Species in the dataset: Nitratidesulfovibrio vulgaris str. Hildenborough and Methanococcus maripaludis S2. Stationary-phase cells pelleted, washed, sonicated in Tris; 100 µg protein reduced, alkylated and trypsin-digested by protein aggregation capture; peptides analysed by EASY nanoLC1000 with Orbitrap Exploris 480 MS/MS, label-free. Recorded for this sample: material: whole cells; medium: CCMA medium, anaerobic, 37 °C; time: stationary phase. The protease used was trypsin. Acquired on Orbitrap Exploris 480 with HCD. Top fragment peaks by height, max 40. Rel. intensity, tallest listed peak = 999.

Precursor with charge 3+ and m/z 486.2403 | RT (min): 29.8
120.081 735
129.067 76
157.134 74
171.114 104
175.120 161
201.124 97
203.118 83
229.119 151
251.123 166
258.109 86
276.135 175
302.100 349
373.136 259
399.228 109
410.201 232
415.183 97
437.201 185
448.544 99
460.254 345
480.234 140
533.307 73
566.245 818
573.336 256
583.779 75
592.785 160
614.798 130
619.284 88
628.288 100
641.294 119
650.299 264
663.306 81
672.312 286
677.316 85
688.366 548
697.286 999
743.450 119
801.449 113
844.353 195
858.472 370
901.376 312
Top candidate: unassigned
Observed mass: 1455.699 Da